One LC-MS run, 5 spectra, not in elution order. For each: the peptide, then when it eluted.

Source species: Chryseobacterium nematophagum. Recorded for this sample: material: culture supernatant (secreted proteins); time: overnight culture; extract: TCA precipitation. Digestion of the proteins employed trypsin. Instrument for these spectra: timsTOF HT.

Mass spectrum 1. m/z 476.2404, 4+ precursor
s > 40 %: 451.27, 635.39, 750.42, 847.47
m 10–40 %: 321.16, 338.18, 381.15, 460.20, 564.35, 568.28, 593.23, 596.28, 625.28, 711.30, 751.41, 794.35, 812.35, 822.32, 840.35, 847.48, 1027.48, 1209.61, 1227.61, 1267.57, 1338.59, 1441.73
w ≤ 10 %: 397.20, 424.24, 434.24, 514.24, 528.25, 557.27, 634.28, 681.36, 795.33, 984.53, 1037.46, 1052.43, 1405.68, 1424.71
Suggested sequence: SKEDSKENHPDAIIYR, 99%
Peak identities:
847.47  y(7)
451.27  y(3)
635.39  y(5)
750.42  y(6)
564.35  y(4)
338.18  y(2)
1267.57  b(11)
460.20  b(4)
1227.61  y(10)
321.16  y(2)-NH3
1338.59  b(12)
381.15  internal-ENH
625.28  b(11)-H2O^2+
1209.61  y(10)-H2O
984.53  y(8)
634.28  b(11)^2+
1037.46  b(9)-H2O
434.24  y(3)-NH3
RT (min): 21.0

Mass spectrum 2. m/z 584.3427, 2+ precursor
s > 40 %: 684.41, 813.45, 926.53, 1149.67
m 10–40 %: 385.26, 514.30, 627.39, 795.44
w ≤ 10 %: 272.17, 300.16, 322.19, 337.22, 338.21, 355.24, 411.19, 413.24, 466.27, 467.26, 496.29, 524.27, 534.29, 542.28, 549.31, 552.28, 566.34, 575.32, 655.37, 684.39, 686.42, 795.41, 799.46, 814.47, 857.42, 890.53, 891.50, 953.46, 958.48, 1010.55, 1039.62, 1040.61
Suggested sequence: QILEGIEIPR, 99%
Peak identities:
926.53  y(8)
684.41  y(6)
813.45  y(7)
514.30  y(4)
385.26  y(3)
627.39  y(5)
795.44  y(7)-H2O
496.29  y(4)-H2O
524.27  b(5)-NH3
272.17  y(2)
413.24  internal-ILEG
338.21  b(3)-NH3
466.27  b(4)-H2O
300.16  internal-LEG
1039.62  y(9)
355.24  b(3)
337.22  b(3)-H2O
RT (min): 43.4

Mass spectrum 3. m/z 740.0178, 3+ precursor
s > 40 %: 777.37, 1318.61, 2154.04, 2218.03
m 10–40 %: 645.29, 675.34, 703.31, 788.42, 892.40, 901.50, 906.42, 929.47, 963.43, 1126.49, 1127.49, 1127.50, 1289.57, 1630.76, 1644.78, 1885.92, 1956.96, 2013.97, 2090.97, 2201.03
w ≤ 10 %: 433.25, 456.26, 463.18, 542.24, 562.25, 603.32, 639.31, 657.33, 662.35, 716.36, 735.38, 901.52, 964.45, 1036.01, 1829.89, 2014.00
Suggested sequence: M[Oxidation]GGAGALELIYYAC[Carbamidomethyl]EFTHAK, 99%
Peak identities:
2218.03  precursor
703.31  b(8)
892.40  y(7)
1885.92  y(16)
963.43  y(8)
645.29  y(10)^2+
1644.78  y(13)
1289.57  y(10)
1956.96  y(17)
929.47  b(10)
2013.97  y(18)
1127.50  y(9) M+1
1127.49  y(9) M+1
1126.49  y(9)
603.32  y(5)
1036.01  y(19)^2+
639.31  b(8)-CH4SO
456.26  y(4)
RT (min): 58.3

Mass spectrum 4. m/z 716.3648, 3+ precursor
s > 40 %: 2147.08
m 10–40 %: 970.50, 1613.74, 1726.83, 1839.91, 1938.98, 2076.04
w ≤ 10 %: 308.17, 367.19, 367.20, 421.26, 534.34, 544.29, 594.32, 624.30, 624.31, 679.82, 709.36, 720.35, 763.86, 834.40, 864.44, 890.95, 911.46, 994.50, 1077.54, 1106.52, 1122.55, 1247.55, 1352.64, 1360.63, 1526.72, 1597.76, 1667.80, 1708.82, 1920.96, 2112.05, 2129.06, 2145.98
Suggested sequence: AHVLISSSTQEERDNLYGK, 99%
Peak identities:
2147.08  precursor
1938.98  y(17)
1839.91  y(16)
1726.83  y(15)
1613.74  y(14)
2076.04  y(18)
308.17  b(3)
421.26  b(4)
534.34  b(5)
1526.72  y(13)
709.36  y(6)
1920.96  y(17)-H2O
763.86  y(13)^2+
1667.80  b(15)
594.32  y(5)
890.95  b(16)^2+
911.46  y(16)-H2O^2+
1708.82  y(15)-H2O
367.20  y(3)
720.35  y(12)^2+
994.50  y(8)
834.40  b(15)^2+
1106.52  y(9)-NH3
1352.64  y(11)
RT (min): 26.5

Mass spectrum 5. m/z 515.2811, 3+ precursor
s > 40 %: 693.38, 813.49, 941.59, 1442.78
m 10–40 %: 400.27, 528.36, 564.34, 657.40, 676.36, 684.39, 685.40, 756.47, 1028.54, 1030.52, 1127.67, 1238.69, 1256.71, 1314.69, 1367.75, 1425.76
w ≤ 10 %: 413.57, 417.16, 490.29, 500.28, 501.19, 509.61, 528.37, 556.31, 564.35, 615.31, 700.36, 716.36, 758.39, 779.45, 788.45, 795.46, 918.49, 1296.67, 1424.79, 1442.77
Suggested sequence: TGEEWKGVEKPRK, 99%
Peak identities:
813.49  y(7)
1442.78  y(12)
941.59  y(8)
693.38  y(11)^2+
1256.71  y(10)
657.40  y(5)
1238.69  y(10)-H2O
1127.67  y(9)
400.27  y(3)
564.34  y(9)^2+
1367.75  y(11)-H2O
528.36  y(4)
756.47  y(6)
1425.76  y(12)-NH3
417.16  b(4)
509.61  precursor-NH3^3+
RT (min): 18.4